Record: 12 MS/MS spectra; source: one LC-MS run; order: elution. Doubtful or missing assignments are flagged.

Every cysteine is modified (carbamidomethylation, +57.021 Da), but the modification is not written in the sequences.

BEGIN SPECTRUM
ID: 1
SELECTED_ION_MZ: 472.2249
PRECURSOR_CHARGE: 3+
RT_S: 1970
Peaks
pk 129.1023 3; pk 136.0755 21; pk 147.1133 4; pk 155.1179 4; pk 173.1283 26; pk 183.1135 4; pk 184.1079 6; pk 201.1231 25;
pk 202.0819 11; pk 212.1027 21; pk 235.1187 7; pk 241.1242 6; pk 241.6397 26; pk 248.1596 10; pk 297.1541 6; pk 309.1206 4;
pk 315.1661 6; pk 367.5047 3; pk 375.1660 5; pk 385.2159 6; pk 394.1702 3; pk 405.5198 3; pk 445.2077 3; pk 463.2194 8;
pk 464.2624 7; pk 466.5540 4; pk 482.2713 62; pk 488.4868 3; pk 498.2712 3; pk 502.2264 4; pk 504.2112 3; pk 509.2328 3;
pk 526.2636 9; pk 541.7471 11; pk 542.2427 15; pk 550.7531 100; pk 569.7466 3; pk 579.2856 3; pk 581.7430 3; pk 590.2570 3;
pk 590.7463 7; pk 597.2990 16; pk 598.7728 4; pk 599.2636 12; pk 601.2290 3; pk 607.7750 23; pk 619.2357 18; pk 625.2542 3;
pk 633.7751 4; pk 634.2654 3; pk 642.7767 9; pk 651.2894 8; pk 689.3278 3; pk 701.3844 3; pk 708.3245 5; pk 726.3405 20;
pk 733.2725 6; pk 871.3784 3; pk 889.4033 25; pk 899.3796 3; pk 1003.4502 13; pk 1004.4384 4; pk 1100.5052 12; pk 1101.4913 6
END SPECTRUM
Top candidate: LSNPNYEDPHTK
Confidence in the match: confident
Intensity explained: 88%
Bonds covered: 11 of 11
Fragment matches: y9^2 (550.7531), y4 (482.2713), y4^2 (241.6397), a2 (173.1283), y7 (889.4033), b2 (201.1231), y10^2 (607.7750), internal-NP (212.1027), immonium Y (136.0755), y6 (726.3405), internal-PNYED (619.2357), y5 (597.2990), y9-NH3^2 (542.2427), y8 (1003.4502), y10-NH3^2 (599.2636), y9 (1100.5052), y9-H2O^2 (541.7471), internal-SN (202.0819), y2 (248.1596), b5 (526.2636), y11-NH3^2 (642.7767), y11^2 (651.2894), internal-PH (235.1187), y4-H2O (464.2624), b3-H2O (297.1541), b3 (315.1661), y3-H2O^2 (184.1079), y3 (385.2159), y6-H2O (708.3245), internal-PNY (375.1660), y8^2 (502.2264), y10-H2O^2 (598.7728), parent-NH3^3 (466.5540), b2-H2O (183.1135), y1 (147.1133), y10^3 (405.5198), y1-H2O (129.1023), y9^3 (367.5047), b5-NH3 (509.2328), b6 (689.3278), y7^2 (445.2077), internal-PNYE (504.2112), y5-H2O (579.2856)

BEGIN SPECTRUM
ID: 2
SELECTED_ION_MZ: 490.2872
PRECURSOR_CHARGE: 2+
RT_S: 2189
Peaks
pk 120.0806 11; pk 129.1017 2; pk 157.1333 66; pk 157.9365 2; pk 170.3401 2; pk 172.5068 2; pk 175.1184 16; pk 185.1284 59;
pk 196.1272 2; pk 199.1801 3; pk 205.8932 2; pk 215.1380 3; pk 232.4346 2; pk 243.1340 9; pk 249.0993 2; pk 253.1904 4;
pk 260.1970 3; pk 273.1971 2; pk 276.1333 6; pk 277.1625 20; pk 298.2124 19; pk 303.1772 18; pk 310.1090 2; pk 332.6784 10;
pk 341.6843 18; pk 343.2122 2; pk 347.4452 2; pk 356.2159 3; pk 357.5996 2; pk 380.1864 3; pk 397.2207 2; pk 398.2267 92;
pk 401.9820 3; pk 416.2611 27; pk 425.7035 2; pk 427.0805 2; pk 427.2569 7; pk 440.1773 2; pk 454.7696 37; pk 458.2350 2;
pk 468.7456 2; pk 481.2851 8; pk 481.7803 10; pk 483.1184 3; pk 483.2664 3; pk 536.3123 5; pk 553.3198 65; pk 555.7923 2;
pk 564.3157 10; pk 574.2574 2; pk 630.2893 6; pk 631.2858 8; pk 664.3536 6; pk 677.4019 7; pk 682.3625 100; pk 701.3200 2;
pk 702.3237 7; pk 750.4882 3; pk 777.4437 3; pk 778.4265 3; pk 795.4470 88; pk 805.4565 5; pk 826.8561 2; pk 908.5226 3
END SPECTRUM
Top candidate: ALIEHIQR
Confidence in the match: confident
Intensity explained: 86%
Bonds covered: 7 of 7
Fragment matches: y5 (682.3625), y6^2 (398.2267), y6 (795.4470), a2 (157.1333), y4 (553.3198), b2 (185.1284), y7^2 (454.7696), y3 (416.2611), y4^2 (277.1625), b3 (298.2124), y2 (303.1772), y5^2 (341.6843), y1 (175.1184), y5-H2O^2 (332.6784), b5 (564.3157), internal-IE (243.1340), parent-H2O^2 (481.2851), b6 (677.4019), b4 (427.2569), y5-H2O (664.3536), b7 (805.4565), y7 (908.5226), y6-NH3 (778.4265), internal-IE-CO (215.1380), y6-H2O (777.4437), internal-LIE (356.2159)

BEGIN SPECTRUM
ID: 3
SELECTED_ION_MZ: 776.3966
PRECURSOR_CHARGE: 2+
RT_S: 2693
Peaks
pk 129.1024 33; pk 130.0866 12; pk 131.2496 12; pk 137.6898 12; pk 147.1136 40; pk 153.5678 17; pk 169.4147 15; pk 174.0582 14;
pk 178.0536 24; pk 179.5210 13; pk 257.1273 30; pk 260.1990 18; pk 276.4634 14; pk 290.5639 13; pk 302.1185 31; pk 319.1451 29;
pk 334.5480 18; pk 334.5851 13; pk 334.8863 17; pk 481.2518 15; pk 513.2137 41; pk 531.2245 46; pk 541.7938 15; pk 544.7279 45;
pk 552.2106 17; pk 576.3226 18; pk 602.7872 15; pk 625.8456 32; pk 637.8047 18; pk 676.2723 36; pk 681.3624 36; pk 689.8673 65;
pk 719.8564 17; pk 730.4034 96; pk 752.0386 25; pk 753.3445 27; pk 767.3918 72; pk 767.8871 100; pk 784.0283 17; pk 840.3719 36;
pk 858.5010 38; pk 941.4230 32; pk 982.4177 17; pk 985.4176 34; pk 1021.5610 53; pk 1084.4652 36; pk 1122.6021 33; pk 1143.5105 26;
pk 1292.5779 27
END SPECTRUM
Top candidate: [Acetyl]-MQQTYKPNTSALK
Confidence in the match: confident
Intensity explained: 58%
Bonds covered: 8 of 12
Fragment matches: parent-NH3^2 (767.8871), y7 (730.4034), parent-H2O^2 (767.3918), y12^2 (689.8673), y9 (1021.5610), b4 (531.2245), b4-H2O (513.2137), y1 (147.1136), y8 (858.5010), y12-NH3^2 (681.3624), b5-H2O (676.2723), y1-H2O (129.1024), y10 (1122.6021), y11^2 (625.8456), b2 (302.1185), b11 (1292.5779), b11-H2O^2 (637.8047), y2 (260.1990), b1 (174.0582), y1-NH3 (130.0866)

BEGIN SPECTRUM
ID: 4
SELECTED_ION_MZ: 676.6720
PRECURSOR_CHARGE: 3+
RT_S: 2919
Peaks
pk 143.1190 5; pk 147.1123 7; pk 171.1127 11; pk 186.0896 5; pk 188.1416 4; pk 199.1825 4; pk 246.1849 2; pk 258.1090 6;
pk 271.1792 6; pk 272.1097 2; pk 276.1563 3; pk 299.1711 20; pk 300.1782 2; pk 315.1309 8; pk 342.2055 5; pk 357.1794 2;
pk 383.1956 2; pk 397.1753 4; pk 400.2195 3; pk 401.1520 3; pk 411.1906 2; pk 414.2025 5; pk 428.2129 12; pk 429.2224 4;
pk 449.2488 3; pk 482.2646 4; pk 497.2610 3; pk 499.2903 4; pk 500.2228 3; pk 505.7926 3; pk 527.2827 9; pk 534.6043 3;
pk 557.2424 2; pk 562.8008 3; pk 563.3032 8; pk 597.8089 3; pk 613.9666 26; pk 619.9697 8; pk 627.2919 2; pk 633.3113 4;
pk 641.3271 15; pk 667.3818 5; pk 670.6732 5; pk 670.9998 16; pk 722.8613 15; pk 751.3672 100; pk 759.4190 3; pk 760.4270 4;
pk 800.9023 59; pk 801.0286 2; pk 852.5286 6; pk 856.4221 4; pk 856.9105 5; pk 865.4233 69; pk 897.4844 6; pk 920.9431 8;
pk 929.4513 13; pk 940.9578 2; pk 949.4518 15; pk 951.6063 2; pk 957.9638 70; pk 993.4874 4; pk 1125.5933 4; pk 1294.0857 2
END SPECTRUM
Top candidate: LGQEVGYSIRFENATSEK
Confidence in the match: confident
Intensity explained: 77%
Bonds covered: 10 of 17
Fragment matches: y13^2 (751.3672), y17^2 (957.9638), y15^2 (865.4233), y14^2 (800.9023), b3 (299.1711), parent-NH3^3 (670.9998), y11^2 (641.3271), y12^2 (722.8613), y17-NH3^2 (949.4518), y16^2 (929.4513), b4 (428.2129), b2 (171.1127), b5 (527.2827), y16^3 (619.9697), internal-GQE (315.1309), y16-NH3^2 (920.9431), y1 (147.1123), internal-QE (258.1090), a3 (271.1792), y15-NH3^2 (856.9105), parent-H2O^3 (670.6732), a2 (143.1190), y15-H2O^2 (856.4221), a5 (499.2903), a4 (400.2195), y2 (276.1563), y10^2 (597.8089), b4-NH3 (411.1906), internal-QEV (357.1794)

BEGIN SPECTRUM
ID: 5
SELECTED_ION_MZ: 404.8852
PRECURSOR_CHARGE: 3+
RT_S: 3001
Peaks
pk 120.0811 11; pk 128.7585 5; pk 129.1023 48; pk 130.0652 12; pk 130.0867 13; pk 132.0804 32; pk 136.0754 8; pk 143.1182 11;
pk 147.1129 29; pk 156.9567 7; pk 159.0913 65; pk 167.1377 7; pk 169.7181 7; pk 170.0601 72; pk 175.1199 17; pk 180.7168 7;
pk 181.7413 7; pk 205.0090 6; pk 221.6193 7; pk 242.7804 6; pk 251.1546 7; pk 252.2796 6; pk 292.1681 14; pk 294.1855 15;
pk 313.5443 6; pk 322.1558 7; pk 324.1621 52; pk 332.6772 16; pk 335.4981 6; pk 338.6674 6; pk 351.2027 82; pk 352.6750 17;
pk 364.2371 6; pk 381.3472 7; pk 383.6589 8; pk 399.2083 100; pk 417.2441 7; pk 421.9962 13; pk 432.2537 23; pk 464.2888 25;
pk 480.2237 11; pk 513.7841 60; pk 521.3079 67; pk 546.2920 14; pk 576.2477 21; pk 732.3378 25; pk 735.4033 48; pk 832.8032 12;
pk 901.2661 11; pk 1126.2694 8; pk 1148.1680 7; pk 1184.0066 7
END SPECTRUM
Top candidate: WYKDVGLGFK
Confidence in the match: confident
Intensity explained: 59%
Bonds covered: 7 of 9
Fragment matches: parent-NH3^3 (399.2083), y3 (351.2027), y5 (521.3079), immonium W (159.0913), y9^2 (513.7841), y1-H2O (129.1023), y7 (735.4033), y1 (147.1129), b6-NH3 (732.3378), y4 (464.2888), y8^2 (432.2537), b4-NH3 (576.2477), internal-YK (292.1681), y1-NH3 (130.0867), immonium F (120.0811), immonium Y (136.0754), a2 (322.1558)

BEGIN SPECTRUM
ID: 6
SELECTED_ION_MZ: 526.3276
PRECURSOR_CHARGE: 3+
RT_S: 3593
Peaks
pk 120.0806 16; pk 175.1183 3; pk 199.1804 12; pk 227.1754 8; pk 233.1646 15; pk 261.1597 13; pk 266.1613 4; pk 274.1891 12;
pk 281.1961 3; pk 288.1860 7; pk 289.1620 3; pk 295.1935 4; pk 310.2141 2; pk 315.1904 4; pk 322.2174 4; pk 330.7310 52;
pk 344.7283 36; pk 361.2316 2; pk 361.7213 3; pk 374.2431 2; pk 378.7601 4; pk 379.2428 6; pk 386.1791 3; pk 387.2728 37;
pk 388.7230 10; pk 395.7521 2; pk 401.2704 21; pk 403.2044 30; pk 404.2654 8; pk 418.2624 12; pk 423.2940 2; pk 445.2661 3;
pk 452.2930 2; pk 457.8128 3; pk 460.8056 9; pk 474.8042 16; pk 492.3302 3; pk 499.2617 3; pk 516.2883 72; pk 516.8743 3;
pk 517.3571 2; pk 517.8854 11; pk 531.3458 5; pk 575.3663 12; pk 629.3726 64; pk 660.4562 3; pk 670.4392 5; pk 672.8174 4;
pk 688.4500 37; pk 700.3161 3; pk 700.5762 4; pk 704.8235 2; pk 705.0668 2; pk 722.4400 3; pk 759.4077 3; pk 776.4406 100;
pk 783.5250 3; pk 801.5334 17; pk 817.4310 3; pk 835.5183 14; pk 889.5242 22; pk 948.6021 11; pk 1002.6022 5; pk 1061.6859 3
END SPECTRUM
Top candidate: HKLPVLIFLLNNR
Confidence in the match: confident
Intensity explained: 73%
Bonds covered: 10 of 12
Fragment matches: y6 (776.4406), y4 (516.2883), y5 (629.3726), b6 (688.4500), b6^2 (344.7283), y3 (403.2044), y7 (889.5242), b7^2 (401.2704), b7 (801.5334), immonium F (120.0806), b8^2 (474.8042), internal-IF-CO (233.1646), internal-IF (261.1597), internal-LI-CO (199.1804), b5 (575.3663), b8 (948.6021), y6^2 (388.7230), internal-LI (227.1754), b5^2 (288.1860), b3 (379.2428), b6-H2O (670.4392), y8 (1002.6022), b9^2 (531.3458), y5^2 (315.1904), b2 (266.1613), y7^2 (445.2661), b7-H2O (783.5250), y1 (175.1183), y4-NH3 (499.2617), y2 (289.1620), a6 (660.4562), y3-NH3 (386.1791), y6-NH3 (759.4077), b9 (1061.6859), internal-LPVL (423.2940), internal-LPV (310.2141), b3-H2O (361.2316), internal-LIF (374.2431)

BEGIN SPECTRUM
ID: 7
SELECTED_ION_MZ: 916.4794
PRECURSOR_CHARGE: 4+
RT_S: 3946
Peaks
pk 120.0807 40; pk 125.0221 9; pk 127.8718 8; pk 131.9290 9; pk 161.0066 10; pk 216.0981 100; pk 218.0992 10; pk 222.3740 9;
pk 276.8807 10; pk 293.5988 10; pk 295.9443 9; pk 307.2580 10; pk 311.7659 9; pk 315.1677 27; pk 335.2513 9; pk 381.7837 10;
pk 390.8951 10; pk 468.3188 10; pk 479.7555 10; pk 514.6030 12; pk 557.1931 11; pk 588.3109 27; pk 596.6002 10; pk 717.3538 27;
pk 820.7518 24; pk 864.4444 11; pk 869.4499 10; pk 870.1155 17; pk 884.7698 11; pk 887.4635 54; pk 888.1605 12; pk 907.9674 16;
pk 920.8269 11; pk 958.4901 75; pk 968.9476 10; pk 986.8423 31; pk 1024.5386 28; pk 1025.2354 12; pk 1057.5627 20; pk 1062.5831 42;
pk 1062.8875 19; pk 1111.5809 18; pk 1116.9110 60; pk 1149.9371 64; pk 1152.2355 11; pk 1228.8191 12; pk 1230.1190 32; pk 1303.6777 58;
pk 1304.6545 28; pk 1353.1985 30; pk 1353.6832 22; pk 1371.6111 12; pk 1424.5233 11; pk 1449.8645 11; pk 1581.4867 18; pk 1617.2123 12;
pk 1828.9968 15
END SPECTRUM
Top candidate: SQVYNITVAQHITSLAVHPDGNLFVAGLENGELR
Confidence in the match: fairly confident
Intensity explained: 57%
Bonds covered: 10 of 33
Fragment matches: b2 (216.0981), y9 (958.4901), y32^3 (1149.9371), y31^3 (1116.9110), b24^2 (1303.6777), y8 (887.4635), immonium F (120.0807), b23^2 (1230.1190), y28^3 (986.8423), b25^2 (1353.1985), y29^3 (1024.5386), y5 (588.3109), y6 (717.3538), b3 (315.1677), y10 (1057.5627), b24^3 (869.4499), y9^2 (479.7555)

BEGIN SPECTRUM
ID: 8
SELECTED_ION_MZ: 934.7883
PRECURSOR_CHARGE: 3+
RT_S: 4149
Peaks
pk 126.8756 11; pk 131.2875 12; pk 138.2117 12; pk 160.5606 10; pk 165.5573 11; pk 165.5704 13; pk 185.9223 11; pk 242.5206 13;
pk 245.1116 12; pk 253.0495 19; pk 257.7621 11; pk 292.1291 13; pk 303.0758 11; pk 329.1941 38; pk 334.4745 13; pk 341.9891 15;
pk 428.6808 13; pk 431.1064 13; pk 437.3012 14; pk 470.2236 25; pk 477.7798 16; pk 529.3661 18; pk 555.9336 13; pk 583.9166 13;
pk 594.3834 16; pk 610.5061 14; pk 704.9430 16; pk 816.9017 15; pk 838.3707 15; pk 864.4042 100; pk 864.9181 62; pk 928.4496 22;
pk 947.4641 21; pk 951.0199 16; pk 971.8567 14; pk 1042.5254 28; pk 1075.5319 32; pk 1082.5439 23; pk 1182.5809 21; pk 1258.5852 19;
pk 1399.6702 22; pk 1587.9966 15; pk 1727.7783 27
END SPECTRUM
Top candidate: YQELQSVVQPGSLDSEAGIFASSFDK
Confidence in the match: tentative
Fragment matches: y17^2 (864.4042), b9 (1075.5319), y10 (1042.5254), y17 (1727.7783), internal-PGSLD (470.2236), y18^2 (928.4496), y23-H2O^2 (1182.5809), b8 (947.4641), y12 (1258.5852), b2 (292.1291), y2-NH3 (245.1116)

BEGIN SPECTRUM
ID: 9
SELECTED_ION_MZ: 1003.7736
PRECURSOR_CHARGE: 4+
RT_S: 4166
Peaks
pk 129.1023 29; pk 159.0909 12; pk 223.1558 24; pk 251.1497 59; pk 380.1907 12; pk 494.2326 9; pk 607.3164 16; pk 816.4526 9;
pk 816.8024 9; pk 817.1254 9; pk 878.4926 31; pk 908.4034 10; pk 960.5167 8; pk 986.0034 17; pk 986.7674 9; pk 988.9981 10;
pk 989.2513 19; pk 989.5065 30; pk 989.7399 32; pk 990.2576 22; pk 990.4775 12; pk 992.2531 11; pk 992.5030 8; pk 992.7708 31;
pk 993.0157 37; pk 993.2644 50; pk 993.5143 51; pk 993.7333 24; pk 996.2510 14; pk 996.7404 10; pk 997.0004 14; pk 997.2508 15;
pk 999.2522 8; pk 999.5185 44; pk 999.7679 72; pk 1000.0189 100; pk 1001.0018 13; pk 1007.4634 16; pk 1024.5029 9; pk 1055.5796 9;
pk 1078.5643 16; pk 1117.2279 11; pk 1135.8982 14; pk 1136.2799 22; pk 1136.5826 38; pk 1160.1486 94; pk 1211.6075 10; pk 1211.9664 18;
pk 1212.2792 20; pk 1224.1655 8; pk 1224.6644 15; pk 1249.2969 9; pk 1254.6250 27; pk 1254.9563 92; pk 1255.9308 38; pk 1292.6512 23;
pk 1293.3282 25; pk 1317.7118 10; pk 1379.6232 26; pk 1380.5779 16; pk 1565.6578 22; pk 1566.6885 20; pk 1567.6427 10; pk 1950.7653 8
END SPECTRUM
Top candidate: HLENLGDEVEQDWKPLVIEQIPTRDDVEAILLER
Confidence in the match: fairly confident
Intensity explained: 49%
Bonds covered: 10 of 33
Fragment matches: parent-NH3^4 iso2 (1000.0189), y20^2 (1160.1486), y32^3 iso1 (1254.9563), parent-NH3^4 iso1 (999.7679), b2 (251.1497), parent-NH3^4 (999.5185), y22^3 (878.4926), y32^3 (1254.6250), b12 (1379.6232), a2 (223.1558), b13 (1565.6578), b5 (607.3164), b9 (1007.4634), y27^3 (1078.5643), y21^2 iso1 (1224.6644), y29^3 (1135.8982), immonium W (159.0909), b3 (380.1907), y31^3 (1211.6075), b8 (908.4034), b4 (494.2326), y21^3 (816.4526), y21^2 (1224.1655), parent-H2O^4 (999.2522)

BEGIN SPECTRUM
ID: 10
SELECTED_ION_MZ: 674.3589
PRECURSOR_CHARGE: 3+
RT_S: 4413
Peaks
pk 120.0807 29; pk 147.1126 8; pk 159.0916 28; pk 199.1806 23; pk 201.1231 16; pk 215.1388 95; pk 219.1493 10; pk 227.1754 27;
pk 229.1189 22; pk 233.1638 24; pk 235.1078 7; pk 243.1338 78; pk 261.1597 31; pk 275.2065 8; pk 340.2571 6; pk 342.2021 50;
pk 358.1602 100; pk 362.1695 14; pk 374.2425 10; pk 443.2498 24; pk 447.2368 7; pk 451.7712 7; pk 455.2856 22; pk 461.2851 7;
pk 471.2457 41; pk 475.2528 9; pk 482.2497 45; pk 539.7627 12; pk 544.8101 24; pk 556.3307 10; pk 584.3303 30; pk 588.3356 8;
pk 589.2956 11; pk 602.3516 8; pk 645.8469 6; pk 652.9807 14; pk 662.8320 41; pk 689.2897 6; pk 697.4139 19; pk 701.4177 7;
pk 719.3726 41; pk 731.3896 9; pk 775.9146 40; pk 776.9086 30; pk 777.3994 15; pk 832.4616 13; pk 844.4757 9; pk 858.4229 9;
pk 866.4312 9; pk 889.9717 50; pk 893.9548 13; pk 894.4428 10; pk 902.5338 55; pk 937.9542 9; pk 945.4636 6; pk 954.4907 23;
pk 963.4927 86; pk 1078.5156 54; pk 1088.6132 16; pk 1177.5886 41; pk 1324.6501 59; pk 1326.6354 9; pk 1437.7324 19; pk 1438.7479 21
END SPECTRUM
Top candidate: LEDIIIFVDPFEEWKK
Confidence in the match: confident
Intensity explained: 82%
Bonds covered: 14 of 15
Fragment matches: b3 (358.1602), a2 (215.1388), y7 (963.4927), b2 (243.1338), y10 (1324.6501), y8 (1078.5156), y14^2 (889.9717), internal-DII (342.2021), y7^2 (482.2497), y10^2 (662.8320), y9 (1177.5886), b4 (471.2457), y5 (719.3726), y12^2 (775.9146), internal-IF (261.1597), b5 (584.3303), immonium F (120.0807), immonium W (159.0916), internal-II (227.1754), a4 (443.2498), internal-IF-CO (233.1638), internal-II-CO (199.1806), y15^2 (954.4907), internal-DIII (455.2856), internal-DI (229.1189), y11 iso1 (1438.7479), y11 (1437.7324), b6 (697.4139), internal-DI-CO (201.1231), internal-FVD (362.1695), y13^2 (832.4616), y8^2 (539.7627), y9^2 (589.2956), a5 (556.3307), internal-IIF (374.2425), b7 (844.4757), y6 (866.4312), internal-IFVD (475.2528), y1 (147.1126), y2 (275.2065), y3 (461.2851), internal-III (340.2571), internal-PFEEW (689.2897)

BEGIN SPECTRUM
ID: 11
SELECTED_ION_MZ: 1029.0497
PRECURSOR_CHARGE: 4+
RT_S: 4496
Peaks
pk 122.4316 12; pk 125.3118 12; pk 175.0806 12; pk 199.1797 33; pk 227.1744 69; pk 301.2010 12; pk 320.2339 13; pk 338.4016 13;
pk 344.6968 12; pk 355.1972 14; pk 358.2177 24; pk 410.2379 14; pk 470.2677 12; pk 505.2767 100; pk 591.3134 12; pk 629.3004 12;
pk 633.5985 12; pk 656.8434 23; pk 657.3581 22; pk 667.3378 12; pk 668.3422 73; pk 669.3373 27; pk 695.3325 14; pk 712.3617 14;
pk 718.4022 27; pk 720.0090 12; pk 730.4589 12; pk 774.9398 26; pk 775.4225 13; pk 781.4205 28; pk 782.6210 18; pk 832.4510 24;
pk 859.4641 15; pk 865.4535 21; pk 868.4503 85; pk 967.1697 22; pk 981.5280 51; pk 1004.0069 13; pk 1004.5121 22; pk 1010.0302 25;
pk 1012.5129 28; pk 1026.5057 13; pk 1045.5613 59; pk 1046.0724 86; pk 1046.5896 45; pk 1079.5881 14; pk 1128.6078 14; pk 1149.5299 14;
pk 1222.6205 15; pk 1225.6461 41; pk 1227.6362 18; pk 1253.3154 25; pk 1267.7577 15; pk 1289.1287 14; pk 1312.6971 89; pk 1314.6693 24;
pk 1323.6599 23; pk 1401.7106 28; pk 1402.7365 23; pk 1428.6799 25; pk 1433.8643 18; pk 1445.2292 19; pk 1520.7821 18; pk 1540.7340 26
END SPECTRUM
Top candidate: LIMPEKFPAPTPLLDLQNAPVSSLNNPSFISLYPNFK
Confidence in the match: fairly confident
Intensity explained: 53%
Bonds covered: 16 of 36
Fragment matches: y4 (505.2767), y11 (1312.6971), y7 (868.4503), y5 (668.3422), b2 (227.1744), b19^2 (1045.5613), y8 (981.5280), b11 (1225.6461), a2 (199.1797), y18^2 (1012.5129), y6 (781.4205), b13^2 (718.4022), b14^2 (774.9398), b18^2 (1010.0302), b15^2 (832.4510), b3 (358.2177), y11^2 (656.8434), y18-NH3^2 iso1 (1004.5121), b7 (859.4641), y9 (1128.6078), internal-PEK (355.1972), y18-NH3^2 (1004.0069)

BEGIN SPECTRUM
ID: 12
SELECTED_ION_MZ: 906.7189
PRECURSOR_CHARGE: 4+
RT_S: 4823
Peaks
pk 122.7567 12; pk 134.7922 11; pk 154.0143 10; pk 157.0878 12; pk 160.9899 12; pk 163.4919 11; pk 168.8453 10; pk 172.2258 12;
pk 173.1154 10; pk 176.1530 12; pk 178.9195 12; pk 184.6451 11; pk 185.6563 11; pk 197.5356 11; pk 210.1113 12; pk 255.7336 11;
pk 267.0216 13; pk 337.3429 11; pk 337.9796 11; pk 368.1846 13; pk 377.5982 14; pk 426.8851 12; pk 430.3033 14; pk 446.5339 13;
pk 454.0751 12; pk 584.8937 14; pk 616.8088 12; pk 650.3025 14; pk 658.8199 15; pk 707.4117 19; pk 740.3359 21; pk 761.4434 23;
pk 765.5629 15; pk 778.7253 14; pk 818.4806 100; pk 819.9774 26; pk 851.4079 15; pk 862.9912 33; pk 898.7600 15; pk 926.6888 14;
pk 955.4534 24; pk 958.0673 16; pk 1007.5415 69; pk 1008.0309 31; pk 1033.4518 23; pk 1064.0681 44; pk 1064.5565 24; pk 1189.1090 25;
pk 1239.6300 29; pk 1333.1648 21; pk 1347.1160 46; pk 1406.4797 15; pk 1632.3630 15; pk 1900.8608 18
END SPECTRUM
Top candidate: YGDTHFQAIITSYLCESPPKIEAALGMISGLIK
Confidence in the match: tentative
Fragment matches: y8 (818.4806), y19^2 (1007.5415), b24^2 (1347.1160), y20^2 (1064.0681), y17^2 (862.9912), y23^2 (1239.6300), y22^2 (1189.1090), b18-H2O^2 (1033.4518), y7 (761.4434), b13-H2O^2 (740.3359), b12-H2O^2 (658.8199), y4 (430.3033)

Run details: In terms of species, the sample is from Schizosaccharomyces pombe. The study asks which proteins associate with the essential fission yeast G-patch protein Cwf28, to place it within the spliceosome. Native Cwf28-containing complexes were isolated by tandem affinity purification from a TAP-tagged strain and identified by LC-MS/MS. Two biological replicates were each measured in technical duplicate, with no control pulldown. Conditions of this sample: strain: h- cwf28-TAP::KanMX4; genotype: Cwf28 C-terminally TAP-tagged; material: tandem affinity purification eluate from cells; treatment: bait: Cwf28-TAP; medium: YE + 5S, 32 °C; extract: tandem affinity purification, tryptic digest. The protease here was trypsin. Recorded with HCD fragmentation (instrument: LTQ Orbitrap Elite).